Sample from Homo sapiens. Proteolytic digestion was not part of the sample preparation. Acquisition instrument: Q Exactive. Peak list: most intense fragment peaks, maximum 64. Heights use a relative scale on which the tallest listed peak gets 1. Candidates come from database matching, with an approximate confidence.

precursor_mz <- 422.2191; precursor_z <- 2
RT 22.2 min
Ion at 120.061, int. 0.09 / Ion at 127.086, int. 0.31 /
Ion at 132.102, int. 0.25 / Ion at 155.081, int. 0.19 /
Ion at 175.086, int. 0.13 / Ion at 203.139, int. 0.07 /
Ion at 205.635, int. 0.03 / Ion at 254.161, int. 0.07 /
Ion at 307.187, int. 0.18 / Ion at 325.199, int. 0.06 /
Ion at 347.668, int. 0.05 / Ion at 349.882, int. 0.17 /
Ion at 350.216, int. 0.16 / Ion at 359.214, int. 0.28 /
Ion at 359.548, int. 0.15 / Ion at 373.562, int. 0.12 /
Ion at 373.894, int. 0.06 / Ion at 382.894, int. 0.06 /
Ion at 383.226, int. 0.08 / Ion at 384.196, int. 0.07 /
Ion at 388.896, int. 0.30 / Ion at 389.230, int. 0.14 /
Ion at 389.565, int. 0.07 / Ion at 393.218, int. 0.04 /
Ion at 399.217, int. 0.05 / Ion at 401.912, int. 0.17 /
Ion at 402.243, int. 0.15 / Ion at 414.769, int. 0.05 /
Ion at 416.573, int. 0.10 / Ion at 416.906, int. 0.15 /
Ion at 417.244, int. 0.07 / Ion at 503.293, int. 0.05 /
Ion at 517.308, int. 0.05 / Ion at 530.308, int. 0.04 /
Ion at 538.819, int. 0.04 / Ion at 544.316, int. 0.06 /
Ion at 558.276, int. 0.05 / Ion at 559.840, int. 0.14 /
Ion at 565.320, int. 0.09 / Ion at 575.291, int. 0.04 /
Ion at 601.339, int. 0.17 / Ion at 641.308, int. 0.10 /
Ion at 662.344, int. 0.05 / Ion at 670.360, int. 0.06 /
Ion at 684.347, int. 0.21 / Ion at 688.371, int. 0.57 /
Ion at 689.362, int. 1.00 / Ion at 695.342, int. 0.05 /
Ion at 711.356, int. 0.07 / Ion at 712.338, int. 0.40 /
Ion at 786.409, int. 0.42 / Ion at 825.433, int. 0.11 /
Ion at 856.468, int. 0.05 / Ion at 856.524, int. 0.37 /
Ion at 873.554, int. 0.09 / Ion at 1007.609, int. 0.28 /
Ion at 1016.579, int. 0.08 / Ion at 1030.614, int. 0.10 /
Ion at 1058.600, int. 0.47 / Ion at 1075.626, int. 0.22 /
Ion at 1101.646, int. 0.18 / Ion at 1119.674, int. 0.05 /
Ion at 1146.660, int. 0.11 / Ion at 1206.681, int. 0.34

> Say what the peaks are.
689.362 (y7), 786.409 (y8), 712.338 (b8), 127.086 (a2), 132.102 (y1), 684.347 (a8), 155.081 (b2), 203.139 (y2), 503.293 (y5), 347.668 (b8-H2O^2)

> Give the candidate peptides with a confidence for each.
GPGERGSAL (99%)

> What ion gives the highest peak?
The peak at m/z 689.362 is the ion y7, which here means the last 7 residues (GERGSAL), charge 1+.

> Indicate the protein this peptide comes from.
Zinc finger protein 316 (ZNF316, A6NFI3), residues 967 to 975.

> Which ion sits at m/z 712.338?
The ion observed at m/z 712.338 is b8. It represents the first 8 residues (GPGERGSA), charge 1+.